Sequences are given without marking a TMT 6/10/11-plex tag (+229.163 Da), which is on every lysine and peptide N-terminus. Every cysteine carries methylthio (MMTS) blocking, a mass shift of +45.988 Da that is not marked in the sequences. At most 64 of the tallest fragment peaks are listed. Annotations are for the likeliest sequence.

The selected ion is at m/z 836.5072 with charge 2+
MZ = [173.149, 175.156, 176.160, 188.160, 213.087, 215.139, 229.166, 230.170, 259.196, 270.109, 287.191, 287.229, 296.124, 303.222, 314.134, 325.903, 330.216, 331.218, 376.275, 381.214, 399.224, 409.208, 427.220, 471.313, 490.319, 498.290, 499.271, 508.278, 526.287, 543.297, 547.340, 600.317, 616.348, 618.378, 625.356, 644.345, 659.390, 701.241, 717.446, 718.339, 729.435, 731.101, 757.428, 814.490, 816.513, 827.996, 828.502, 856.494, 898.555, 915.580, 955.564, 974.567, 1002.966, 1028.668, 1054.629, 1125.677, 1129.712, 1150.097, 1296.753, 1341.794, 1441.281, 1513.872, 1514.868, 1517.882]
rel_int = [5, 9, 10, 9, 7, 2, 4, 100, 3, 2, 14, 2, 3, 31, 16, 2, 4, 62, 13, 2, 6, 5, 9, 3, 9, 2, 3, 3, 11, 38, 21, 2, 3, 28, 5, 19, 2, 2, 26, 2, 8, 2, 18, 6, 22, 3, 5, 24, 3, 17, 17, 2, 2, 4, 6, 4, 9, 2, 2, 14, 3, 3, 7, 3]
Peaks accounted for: PD internal (213.087), TI internal (215.139), intact tag (230.170), PDT-H2O internal (296.124), a_1+ (303.222), PDT internal (314.134), b_1+ (331.218), y_1+ (376.275), PDTI internal (427.220), y_2+ (490.319), PDTIV internal (526.287), b_3+ (543.297), y_3+ (547.340), a_4+ (616.348), y_4+ (618.378), PDTIVV internal (625.356), b_4+ (644.345), y_5+ (717.446), a_5+ (729.435), b_5+ (757.428), y_6+ (816.513), precursor-NH3++ (827.996), a_6+ (828.502), b_6+ (856.494), y_7-NH3+ (898.555), y_7+ (915.580), b_7+ (955.564), y_8+ (1028.668), b_8+ (1054.629), b_9+ (1125.677), y_9+ (1129.712), y_11+ (1341.794)
Ranking:
#1 TPDTIVVVAGNK: 99%
Mods: only the fixed ones
Theoretical neutral mass: 1670.9973 Da
Error: +1.5 ppm
Intensity explained: 81%
Backbone bonds with an ion: 10 of 11
Species: Oryctolagus cuniculus
Observed mass: 1671.000 Da

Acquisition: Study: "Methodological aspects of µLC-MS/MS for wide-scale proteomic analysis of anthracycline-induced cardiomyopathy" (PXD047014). The sample analysed here came from Oryctolagus cuniculus. The protease here was trypsin. Peptides were fragmented with HCD and the spectra were recorded on Q Exactive.